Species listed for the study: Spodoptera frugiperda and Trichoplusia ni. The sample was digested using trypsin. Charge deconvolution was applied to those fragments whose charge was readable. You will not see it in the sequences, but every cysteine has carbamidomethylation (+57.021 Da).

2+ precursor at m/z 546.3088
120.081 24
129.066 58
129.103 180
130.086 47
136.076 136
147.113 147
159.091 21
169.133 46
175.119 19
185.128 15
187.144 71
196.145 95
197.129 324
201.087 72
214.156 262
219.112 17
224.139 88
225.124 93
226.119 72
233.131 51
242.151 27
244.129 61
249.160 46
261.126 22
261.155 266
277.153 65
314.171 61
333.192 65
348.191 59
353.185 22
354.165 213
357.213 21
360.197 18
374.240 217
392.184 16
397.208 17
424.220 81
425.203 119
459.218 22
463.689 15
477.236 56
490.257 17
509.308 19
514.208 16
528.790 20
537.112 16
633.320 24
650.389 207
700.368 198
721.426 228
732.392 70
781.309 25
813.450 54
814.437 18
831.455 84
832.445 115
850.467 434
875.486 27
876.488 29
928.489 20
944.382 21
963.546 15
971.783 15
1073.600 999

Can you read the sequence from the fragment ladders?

Precursor m/z 546.3088 at 2+ works out to 1090.603 Da neutral mass.

y ions: C-terminus first, starting mass water plus a proton (19.018):
y1 147.113: +128.095 = K
y2 261.155: +114.042 = N
y3 374.240: +113.085 = L/I
y5 650.389: +276.149 = perhaps L/I + Y (order unknown)
y6 721.426: +71.037 = A
y7 850.467: +129.041 = E
y8 963.546: +113.079 = L/I
Step from the last y ion to MH+: 128.06 = Q

The b series goes from the N-terminus, and its starting value is a proton (1.007):
b2 242.151: +241.144 = perhaps L/I + Q (order unknown)
b ion 831.455: +589.304 = an unresolved gap
From the last b ion to the whole peptide (MH+ - H2O): 242.14 = perhaps E + L/I, or K + N (order unknown)

Result: QLEA(276.149 Da)LNK, incomplete where a mass is shown. Any L could be I.

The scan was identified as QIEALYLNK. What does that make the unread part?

276.149: LY, 276.147 by calculation
The peptide's calculated mass is 1090.602 Da.

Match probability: 99%
Peak labels: {"850.467": "y7", "261.155": "y2", "214.156": "a2", "721.426": "y6", "374.240": "y3", "354.165": "b3-NH3", "650.389": "y5", "700.368": "b6-H2O", "129.103": "y1-H2O", "147.113": "y1", "136.076": "imm Y", "425.203": "b4-NH3", "225.124": "b2-NH3", "224.139": "b2-H2O", "831.455": "b7", "424.220": "b4-H2O", "201.087": "internal-EA", "277.153": "internal-LY", "244.129": "y2-NH3", "314.171": "internal-IEA", "348.191": "internal-ALY", "477.236": "internal-EALY", "813.450": "b7-H2O", "130.086": "y1-NH3", "249.160": "internal-LY-CO", "242.151": "b2", "353.185": "b3-H2O", "357.213": "y3-NH3", "814.437": "b7-NH3", "963.546": "y8", "185.128": "internal-AL"}